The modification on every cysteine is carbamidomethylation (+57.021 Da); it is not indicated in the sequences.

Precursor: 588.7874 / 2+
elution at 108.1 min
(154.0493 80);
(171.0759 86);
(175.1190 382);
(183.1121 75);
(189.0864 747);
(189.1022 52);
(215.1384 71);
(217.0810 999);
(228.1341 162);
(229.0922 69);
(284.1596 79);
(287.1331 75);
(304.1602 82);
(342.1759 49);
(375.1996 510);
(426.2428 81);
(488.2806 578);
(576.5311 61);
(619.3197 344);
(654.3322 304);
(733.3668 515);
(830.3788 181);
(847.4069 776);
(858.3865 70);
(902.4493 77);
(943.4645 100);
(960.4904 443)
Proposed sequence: SELNNMLAER
Match confidence: 99%
Alternative assignments: -
Formula: C47H81N15O18S
Calculated mass: 1175.5605 Da
Intensity explained: 85%
Cleavages seen: 8 of 9
Matched peaks: 175.12 -> y1, 304.16 -> y2, 375.20 -> y3, 488.28 -> y4, 619.32 -> y5, 733.37 -> y6, 847.41 -> y7, 960.49 -> y8, 217.08 -> b2, 287.13 -> y2-NH3, 830.38 -> y7-NH3, 943.46 -> y8-NH3, 189.09 -> a2, 228.13 -> int LN, 229.09 -> int NN, 342.18 -> int LNN

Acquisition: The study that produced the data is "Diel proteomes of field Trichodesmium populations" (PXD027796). Sample details: organism: Trichodesmium; material: colonies of mixed morphology; setting: open ocean surface, subtropical Atlantic; extract: SDS protein extract, tryptic digest. Protein cleavage by trypsin. Recorded on Q Exactive HF.